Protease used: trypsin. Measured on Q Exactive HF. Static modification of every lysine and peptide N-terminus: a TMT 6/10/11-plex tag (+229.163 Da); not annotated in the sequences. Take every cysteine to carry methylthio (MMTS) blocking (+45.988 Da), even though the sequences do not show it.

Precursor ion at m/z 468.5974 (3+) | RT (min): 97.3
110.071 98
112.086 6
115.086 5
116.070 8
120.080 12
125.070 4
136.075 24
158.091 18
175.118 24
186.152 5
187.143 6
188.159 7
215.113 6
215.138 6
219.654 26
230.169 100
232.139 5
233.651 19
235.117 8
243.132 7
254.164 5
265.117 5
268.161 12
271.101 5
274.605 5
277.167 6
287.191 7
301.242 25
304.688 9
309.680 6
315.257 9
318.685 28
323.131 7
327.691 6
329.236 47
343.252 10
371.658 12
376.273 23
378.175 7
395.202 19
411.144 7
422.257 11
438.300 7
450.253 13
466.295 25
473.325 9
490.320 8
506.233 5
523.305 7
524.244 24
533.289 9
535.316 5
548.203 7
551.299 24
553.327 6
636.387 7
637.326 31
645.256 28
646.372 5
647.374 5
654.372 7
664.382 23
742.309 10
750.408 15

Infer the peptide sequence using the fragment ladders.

The neutral mass of the precursor (m/z 468.5974, 3+) is 1402.770 Da.

y ladder (C-terminus first), start = water + proton (19.018):
y1 175.118: +156.100 = R
y2 232.139: +57.021 = G
y3 395.202: +163.063 = Y
y4 524.244: +129.042 = E
y5 637.326: +113.082 = L/I
y6 750.408: +113.082 = L/I
Delta mass, final y ion to intact peptide (MH+): 653.37 = an unassigned stretch

b ladder as read from the N-terminus, with a proton (1.007) as the base:
b1 329.236: +328.229 = V with the terminal +229.16
b2 466.295: +137.059 = H
b3 553.327: +87.032 = S
b4 654.372: +101.045 = T

The peptide comes out as VHSTLLEYGR, calculated mass 1402.777 Da. Caveat: nothing in these steps tells L from I.

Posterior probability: 0.99
Fragment matches: 110.071 = Imm-H, 112.086 = Imm-R-NH3, 136.075 = Imm-Y, 158.091 = y1-NH3, 175.118 = y1, 187.143 = internal-TL-CO, 215.113 = y2-NH3, 215.138 = internal-TL, 230.169 = tag ion, 232.139 = y2, 233.651 = b2^2, 243.132 = internal-LE, 268.161 = b3-H2O^2, 277.167 = b3^2, 301.242 = a1, 318.685 = b4-H2O^2, 327.691 = b4^2, 329.236 = b1, 378.175 = y3-NH3, 395.202 = y3, 438.300 = a2, 466.295 = b2, 506.233 = y4-H2O, 524.244 = y4, 535.316 = b3-H2O, 553.327 = b3, 637.326 = y5, 654.372 = b4, 750.408 = y6
Further peaks fit a co-eluting peptide: GYTLPPHCSR (3+), giving 411.144 = y3, 450.253 = b2, 548.203 = y4, 551.299 = b3, 645.256 = y5, 664.382 = b4, 742.309 = y6